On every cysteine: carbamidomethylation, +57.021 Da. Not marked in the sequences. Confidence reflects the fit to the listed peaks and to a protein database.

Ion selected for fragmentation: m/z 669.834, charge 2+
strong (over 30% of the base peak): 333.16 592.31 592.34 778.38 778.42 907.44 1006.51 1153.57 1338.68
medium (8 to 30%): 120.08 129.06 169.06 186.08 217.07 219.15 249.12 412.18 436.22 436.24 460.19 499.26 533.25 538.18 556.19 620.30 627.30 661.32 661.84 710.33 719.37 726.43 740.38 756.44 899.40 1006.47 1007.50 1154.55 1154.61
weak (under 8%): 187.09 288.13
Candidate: GQFVEWGVFNR
Posterior probability: 0.90
Formula: C63H87N17O16
Calculated monoisotopic mass: 1337.6517 Da
Bond coverage: 4 of 10
Source protein: MAGUK p55 subfamily member 5 (D915_006748, A0A4E0R5Y6)
Location: 765-775
Fragment annotation:
mz,ion
120.08,immonium F
169.06,b2-NH3
333.16,b3
592.31,y5
661.32,prec-NH3^2
907.44,y7
1006.51,y8
1153.57,y9

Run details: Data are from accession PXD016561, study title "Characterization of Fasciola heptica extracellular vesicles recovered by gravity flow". The sample originates from Fasciola hepatica. The sample: material: extracellular vesicles from excretory-secretory products; time: adult stage, 5 h culture; extract: gravity flow dialysis isolation. Enzyme used for proteolysis: trypsin.